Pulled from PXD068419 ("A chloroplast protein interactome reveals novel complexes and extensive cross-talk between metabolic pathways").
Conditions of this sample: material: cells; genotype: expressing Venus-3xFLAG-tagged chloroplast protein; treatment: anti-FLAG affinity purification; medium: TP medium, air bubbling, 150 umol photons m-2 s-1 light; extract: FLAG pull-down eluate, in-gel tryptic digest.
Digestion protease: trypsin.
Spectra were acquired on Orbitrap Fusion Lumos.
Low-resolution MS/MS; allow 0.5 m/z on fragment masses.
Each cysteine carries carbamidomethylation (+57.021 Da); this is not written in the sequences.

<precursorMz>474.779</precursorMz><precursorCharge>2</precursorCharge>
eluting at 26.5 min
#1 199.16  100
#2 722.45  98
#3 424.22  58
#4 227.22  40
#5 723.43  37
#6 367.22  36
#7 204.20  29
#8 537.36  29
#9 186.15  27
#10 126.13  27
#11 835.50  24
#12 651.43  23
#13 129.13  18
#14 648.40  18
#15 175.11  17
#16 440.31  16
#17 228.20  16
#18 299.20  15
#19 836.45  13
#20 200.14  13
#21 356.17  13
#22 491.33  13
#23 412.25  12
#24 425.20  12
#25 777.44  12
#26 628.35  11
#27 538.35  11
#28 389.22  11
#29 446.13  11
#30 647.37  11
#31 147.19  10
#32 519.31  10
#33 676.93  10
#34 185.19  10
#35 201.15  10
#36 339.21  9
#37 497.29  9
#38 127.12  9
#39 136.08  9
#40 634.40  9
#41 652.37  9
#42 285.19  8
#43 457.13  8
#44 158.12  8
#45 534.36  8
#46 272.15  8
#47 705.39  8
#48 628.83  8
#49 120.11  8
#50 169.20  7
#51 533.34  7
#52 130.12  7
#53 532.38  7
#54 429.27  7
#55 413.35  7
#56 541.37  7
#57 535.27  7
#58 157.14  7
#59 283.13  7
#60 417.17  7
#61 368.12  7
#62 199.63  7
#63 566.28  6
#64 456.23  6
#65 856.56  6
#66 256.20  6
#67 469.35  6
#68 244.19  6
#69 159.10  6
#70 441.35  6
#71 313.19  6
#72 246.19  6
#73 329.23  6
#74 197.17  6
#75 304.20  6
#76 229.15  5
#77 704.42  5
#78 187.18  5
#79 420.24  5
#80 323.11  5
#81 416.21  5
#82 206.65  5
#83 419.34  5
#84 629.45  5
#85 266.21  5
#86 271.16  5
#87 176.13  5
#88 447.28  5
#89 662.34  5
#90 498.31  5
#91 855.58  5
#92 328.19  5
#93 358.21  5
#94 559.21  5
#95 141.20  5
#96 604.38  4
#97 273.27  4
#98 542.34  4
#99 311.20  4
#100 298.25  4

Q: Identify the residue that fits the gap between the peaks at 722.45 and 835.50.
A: It works out to 113.05, which fits leucine or isoleucine (L/I) (residue mass 113.08).

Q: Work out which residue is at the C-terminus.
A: K, that is, lysine.

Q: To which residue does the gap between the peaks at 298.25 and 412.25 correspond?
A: The distance between the peaks is 114.00, which fits the residue mass of asparagine (N), 114.04.

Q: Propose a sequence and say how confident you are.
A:
- LLANLGYGK [near certain, 99%]

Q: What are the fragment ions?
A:
147.19	y1
204.20	y2
367.22	y3
424.22	y4
537.36	y5
651.43	y6
722.45	y7
835.50	y8
227.22	b2
298.25	b3
412.25	b4
129.13	y1-H2O
186.15	y2-H2O
634.40	y6-NH3
705.39	y7-NH3
199.16	a2
136.08	immonium Y
368.12	y3+i
425.20	y4+i
538.35	y5+i
652.37	y6+i
723.43	y7+i
836.45	y8+i

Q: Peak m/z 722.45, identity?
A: m/z 722.45 corresponds to y7, i.e. the last 7 residues (ANLGYGK), charge 1+.

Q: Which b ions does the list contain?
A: b2, b3 and b4.

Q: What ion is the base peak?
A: Identity of m/z 199.16: a2 - the first 2 residues (LL), charge 1+, minus CO.

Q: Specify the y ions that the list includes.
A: y1, y2, y3, y4, y5, y6, y7 and y8.